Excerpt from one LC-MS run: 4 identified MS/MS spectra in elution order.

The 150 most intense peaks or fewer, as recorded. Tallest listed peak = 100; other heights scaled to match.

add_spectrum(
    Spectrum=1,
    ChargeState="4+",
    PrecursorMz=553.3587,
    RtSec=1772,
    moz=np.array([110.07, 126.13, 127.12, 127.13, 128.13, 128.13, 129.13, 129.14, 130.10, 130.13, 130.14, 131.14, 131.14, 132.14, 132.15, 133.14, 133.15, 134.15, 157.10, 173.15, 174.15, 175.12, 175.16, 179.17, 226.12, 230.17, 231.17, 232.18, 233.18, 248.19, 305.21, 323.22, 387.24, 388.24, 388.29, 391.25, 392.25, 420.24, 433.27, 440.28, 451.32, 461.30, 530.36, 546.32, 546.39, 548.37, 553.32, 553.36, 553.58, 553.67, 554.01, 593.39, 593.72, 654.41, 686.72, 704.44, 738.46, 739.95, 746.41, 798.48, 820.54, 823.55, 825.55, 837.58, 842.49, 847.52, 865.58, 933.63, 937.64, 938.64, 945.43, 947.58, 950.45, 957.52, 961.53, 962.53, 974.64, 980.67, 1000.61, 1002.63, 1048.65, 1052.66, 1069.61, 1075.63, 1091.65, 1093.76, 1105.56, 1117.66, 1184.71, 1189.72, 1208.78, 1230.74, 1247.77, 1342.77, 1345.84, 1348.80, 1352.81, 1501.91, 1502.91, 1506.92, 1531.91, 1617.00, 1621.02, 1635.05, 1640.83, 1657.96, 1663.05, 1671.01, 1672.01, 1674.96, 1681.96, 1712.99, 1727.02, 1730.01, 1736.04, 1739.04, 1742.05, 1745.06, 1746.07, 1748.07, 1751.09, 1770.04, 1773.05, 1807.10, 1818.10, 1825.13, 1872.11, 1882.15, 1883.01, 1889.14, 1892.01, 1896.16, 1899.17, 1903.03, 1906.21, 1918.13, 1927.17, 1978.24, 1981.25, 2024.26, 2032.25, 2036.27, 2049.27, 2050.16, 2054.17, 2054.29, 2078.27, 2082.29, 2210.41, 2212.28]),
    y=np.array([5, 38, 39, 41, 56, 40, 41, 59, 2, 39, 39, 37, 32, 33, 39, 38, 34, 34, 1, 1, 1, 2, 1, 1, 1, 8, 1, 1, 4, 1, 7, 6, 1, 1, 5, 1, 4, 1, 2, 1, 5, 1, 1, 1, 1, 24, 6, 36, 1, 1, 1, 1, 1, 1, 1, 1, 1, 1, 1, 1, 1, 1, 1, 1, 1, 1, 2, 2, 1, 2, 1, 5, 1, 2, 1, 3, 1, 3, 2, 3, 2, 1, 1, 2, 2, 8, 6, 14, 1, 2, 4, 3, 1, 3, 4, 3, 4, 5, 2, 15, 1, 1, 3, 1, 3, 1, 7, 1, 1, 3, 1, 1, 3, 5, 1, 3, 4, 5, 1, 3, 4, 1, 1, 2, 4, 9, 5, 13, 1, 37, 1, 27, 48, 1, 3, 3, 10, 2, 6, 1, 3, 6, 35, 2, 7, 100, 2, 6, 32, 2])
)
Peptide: (tmtpro)-QK(tmtpro)HDLK(tmtpro)PK(tmtpro)
ID confidence: 0.90
Close rivals: none
Modified residues: a TMTpro tag on the N-terminus, a TMTpro tag on K2, a TMTpro tag on K6 and a TMTpro tag on K8
Bond coverage: 7 of 7
Measured neutral mass: 2209.406 Da
Peak annotations: imm H at 110.07, reporter ion at 126.13, reporter ion at 127.12, reporter ion at 127.13, reporter ion at 128.13, reporter ion at 128.13, reporter ion at 129.13, reporter ion at 129.14, reporter ion at 130.13, reporter ion at 130.14, reporter ion at 131.14, reporter ion at 131.14, reporter ion at 132.14, reporter ion at 132.15, reporter ion at 133.14, reporter ion at 133.15, reporter ion at 134.15, tag ion at 305.21, b1 at 433.27, y1 at 451.32, y2-H2O at 530.36, y2 at 548.37, y7 3+ at 593.39, a2 at 837.58, b2 at 865.58, a3 at 974.64, y3 at 980.67, b3 at 1002.63, y4 at 1093.76, b4 at 1117.66, y5 at 1208.78, b5 at 1230.74, y6 at 1345.84, a6 at 1635.05, b6 at 1663.05, prec at 2210.41

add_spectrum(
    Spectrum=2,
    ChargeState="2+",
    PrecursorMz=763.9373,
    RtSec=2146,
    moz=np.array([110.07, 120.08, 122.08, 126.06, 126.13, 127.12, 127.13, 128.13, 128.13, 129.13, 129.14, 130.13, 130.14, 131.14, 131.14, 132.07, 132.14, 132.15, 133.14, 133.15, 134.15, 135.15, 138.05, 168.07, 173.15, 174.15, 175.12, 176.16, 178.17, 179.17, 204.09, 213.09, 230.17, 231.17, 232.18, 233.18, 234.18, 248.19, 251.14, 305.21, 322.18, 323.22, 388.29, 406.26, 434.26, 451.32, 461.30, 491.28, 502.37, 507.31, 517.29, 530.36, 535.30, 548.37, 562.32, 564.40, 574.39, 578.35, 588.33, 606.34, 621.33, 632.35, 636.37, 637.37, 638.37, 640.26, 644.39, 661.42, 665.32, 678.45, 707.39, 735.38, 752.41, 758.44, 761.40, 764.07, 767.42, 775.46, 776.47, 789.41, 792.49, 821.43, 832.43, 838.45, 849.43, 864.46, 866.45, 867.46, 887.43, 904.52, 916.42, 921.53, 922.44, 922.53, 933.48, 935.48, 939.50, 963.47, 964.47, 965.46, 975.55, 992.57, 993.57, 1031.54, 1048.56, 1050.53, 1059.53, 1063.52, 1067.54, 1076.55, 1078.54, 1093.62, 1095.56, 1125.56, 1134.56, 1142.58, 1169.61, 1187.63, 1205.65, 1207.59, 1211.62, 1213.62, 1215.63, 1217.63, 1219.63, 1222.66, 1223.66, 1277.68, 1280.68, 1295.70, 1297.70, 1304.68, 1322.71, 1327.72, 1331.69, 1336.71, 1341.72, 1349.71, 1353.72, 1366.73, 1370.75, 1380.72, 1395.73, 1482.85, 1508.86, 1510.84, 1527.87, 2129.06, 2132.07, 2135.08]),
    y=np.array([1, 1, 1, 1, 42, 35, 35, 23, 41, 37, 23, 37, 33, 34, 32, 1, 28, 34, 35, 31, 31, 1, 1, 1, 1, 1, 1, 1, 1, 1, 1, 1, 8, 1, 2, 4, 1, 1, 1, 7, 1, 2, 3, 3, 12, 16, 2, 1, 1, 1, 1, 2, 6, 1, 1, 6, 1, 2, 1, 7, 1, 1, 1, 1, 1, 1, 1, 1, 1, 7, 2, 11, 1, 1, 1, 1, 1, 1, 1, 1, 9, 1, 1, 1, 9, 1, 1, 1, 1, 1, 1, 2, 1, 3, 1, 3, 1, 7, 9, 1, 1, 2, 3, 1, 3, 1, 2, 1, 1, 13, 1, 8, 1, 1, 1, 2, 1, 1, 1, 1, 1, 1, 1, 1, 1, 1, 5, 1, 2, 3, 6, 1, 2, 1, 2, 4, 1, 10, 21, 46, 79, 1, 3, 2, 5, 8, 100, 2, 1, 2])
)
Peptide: (tmtpro)-ETAENNLK(tmtpro)
ID confidence: 0.99
Close rivals: none
Modified residues: a TMTpro tag on the N-terminus and a TMTpro tag on K8
Bond coverage: 7 of 7
Taxon: Rattus norvegicus
Measured neutral mass: 1525.860 Da
Peak annotations: reporter ion at 126.13, reporter ion at 127.12, reporter ion at 127.13, reporter ion at 128.13, reporter ion at 128.13, reporter ion at 129.13, reporter ion at 129.14, reporter ion at 130.13, reporter ion at 130.14, reporter ion at 131.14, reporter ion at 131.14, reporter ion at 132.14, reporter ion at 132.15, reporter ion at 133.14, reporter ion at 133.15, reporter ion at 134.15, reporter ion at 135.15, tag ion at 305.21, a1 at 406.26, b1 at 434.26, y1 at 451.32, a2 at 507.31, b2-H2O at 517.29, b2 at 535.30, y2 at 564.40, a3 at 578.35, b3-H2O at 588.33, b3 at 606.34, y3-NH3 at 661.42, y3 at 678.45, a4 at 707.39, b4 at 735.38, y4-NH3 at 775.46, y4 at 792.49, a5 at 821.43, b5 at 849.43, y5 at 921.53, a6 at 935.48, b6 at 963.47, b6 isotope at 964.47, y6-NH3 at 975.55, y6 at 992.57, a7 at 1048.56, b7-NH3 at 1059.53, b7 at 1076.55, y7 at 1093.62

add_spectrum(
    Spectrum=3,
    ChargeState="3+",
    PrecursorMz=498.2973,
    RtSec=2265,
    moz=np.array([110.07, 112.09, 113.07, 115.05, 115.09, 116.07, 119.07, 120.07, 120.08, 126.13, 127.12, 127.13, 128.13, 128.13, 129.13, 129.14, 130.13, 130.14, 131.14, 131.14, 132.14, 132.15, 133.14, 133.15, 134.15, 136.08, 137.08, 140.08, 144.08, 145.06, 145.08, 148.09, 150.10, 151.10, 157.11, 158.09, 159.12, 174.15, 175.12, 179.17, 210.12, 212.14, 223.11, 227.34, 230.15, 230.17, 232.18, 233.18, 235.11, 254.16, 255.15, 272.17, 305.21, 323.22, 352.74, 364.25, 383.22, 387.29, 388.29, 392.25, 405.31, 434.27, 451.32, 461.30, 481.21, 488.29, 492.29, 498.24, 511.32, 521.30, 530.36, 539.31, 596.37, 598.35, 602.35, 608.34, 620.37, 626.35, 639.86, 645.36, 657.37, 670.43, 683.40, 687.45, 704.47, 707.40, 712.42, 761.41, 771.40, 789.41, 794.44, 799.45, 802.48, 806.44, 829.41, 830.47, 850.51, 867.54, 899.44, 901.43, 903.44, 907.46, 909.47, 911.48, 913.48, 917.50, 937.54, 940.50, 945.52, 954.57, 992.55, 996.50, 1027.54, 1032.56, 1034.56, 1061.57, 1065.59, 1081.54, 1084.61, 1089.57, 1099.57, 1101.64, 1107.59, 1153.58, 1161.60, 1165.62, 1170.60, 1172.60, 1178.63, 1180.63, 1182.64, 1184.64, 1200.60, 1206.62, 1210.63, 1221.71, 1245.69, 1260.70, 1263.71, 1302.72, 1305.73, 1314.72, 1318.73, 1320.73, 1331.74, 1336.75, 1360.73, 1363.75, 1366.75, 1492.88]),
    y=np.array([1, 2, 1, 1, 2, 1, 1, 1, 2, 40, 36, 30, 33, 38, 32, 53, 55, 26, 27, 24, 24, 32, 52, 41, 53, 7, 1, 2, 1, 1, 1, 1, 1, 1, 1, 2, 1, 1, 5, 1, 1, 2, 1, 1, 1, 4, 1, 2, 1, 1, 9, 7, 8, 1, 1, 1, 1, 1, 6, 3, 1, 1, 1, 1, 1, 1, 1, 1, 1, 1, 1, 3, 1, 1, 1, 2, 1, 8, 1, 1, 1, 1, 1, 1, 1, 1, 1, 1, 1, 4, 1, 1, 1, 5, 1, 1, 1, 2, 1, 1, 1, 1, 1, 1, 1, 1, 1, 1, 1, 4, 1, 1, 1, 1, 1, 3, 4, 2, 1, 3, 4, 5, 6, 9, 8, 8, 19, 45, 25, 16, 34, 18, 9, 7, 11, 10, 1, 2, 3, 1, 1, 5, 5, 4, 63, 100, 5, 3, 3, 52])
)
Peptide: (tmtpro)-SFSYK(tmtpro)PR
ID confidence: 0.90
Close rivals: none
Modified residues: a TMTpro tag on the N-terminus and a TMTpro tag on K5
Bond coverage: 6 of 6
Measured neutral mass: 1491.870 Da
Peak annotations: imm R-NH3 at 112.09, imm F at 120.08, reporter ion at 126.13, reporter ion at 127.12, reporter ion at 127.13, reporter ion at 128.13, reporter ion at 128.13, reporter ion at 129.13, reporter ion at 129.14, reporter ion at 130.13, reporter ion at 130.14, reporter ion at 131.14, reporter ion at 131.14, reporter ion at 132.14, reporter ion at 132.15, reporter ion at 133.14, reporter ion at 133.15, reporter ion at 134.15, imm Y at 136.08, imm Y isotope at 137.08, y1-H2O at 157.11, y1-NH3 at 158.09, y1 at 175.12, y2-H2O at 254.16, y2-NH3 at 255.15, y2 at 272.17, tag ion at 305.21, y3 2+ at 352.74, a1 at 364.25, b1 at 392.25, y4 2+ at 434.27, prec-H2O 3+ at 492.29, a2 at 511.32, b2-H2O at 521.30, b2 at 539.31, a3 at 598.35, b5-H2O 2+ at 602.35, b3-H2O at 608.34, b3 at 626.35, y3-NH3 at 687.45, y3 at 704.47, a4 at 761.41, b4-H2O at 771.40, b4 at 789.41, y4-NH3 at 850.51, y4 at 867.54, y5-NH3 at 937.54, y5 at 954.57, y6-NH3 at 1084.61, y6 at 1101.64, b5 at 1221.71, prec at 1492.88

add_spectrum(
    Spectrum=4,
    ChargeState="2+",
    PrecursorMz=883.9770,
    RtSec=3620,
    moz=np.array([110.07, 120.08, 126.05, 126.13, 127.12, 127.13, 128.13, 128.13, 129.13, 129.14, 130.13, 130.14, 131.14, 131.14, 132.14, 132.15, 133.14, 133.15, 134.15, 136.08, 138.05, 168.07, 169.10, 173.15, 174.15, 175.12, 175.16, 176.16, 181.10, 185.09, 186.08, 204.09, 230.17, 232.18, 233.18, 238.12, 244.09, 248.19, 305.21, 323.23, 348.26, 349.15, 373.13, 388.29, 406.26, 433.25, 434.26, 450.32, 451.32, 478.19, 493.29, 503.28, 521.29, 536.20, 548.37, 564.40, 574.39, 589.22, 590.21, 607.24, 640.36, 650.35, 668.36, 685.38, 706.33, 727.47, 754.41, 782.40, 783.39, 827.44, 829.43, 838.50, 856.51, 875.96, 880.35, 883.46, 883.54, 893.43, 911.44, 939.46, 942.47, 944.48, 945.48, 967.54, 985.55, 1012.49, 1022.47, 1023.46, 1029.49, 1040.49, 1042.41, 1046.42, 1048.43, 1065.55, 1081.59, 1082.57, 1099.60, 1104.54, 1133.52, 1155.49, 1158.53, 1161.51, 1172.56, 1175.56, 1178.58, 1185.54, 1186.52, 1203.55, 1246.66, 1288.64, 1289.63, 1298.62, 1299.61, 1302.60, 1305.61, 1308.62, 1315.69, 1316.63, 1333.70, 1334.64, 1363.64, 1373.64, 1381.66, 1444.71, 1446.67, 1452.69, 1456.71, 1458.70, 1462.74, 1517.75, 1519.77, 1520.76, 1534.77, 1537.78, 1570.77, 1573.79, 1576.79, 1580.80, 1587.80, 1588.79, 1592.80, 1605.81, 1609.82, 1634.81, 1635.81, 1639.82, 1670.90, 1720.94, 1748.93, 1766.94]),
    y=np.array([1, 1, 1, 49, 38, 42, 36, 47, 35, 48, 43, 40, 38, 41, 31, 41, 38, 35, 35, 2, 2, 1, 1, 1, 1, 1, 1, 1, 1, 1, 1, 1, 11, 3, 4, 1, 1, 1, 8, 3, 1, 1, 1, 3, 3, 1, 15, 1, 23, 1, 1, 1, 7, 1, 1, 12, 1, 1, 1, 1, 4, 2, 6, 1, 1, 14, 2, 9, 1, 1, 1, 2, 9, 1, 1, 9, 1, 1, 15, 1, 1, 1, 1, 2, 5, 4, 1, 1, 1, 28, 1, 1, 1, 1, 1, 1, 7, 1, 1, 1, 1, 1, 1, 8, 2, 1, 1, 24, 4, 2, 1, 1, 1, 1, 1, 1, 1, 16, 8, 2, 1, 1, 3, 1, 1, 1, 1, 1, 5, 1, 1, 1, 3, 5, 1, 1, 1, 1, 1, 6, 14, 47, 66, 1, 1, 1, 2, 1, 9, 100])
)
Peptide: (tmtpro)-ESFNEEYLK(tmtpro)
ID confidence: 0.99
Close rivals: none
Modified residues: a TMTpro tag on the N-terminus and a TMTpro tag on K9
Bond coverage: 8 of 8
Taxon: Rattus norvegicus
Measured neutral mass: 1765.939 Da
Peak annotations: imm F at 120.08, reporter ion at 126.13, reporter ion at 127.12, reporter ion at 127.13, reporter ion at 128.13, reporter ion at 128.13, reporter ion at 129.13, reporter ion at 129.14, reporter ion at 130.13, reporter ion at 130.14, reporter ion at 131.14, reporter ion at 131.14, reporter ion at 132.14, reporter ion at 132.15, reporter ion at 133.14, reporter ion at 133.15, reporter ion at 134.15, imm Y at 136.08, tag ion at 305.21, int SFN at 349.15, int NEE at 373.13, a1 at 406.26, b1 at 434.26, y1 at 451.32, int SFNE at 478.19, a2 at 493.29, b2-H2O at 503.28, b2 at 521.29, int NEEY at 536.20, y2 at 564.40, a3 at 640.36, b3-H2O at 650.35, b3 at 668.36, y3 at 727.47, a4 at 754.41, b4 at 782.40, y4-H2O at 838.50, y4 at 856.51, b5-H2O at 893.43, b5 at 911.44, y5-H2O at 967.54, y5 at 985.55, a6 at 1012.49, b6-H2O at 1022.47, b6-NH3 at 1023.46, b6 at 1040.49, y6-H2O at 1081.59, y6-NH3 at 1082.57, y6 at 1099.60, a7 at 1175.56, b7-H2O at 1185.54, b7-NH3 at 1186.52, b7 at 1203.55, y7 at 1246.66, a8 at 1288.64, b8-H2O at 1298.62, b8-NH3 at 1299.61, y8-H2O at 1315.69, b8 at 1316.63, y8 at 1333.70, prec at 1766.94

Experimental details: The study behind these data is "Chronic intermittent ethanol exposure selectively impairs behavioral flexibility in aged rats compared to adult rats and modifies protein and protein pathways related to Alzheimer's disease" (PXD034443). The sample under study is from Rattus norvegicus. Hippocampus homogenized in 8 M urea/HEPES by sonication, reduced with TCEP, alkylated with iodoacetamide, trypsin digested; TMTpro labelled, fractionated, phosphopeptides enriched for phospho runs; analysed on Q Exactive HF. The sample: material: hippocampus; time: young adult (8 weeks old at start); tmt mix: ethanol gavage and water gavage rats; fraction: 18. Digestion protease: trypsin. Instrument used: Q Exactive HF.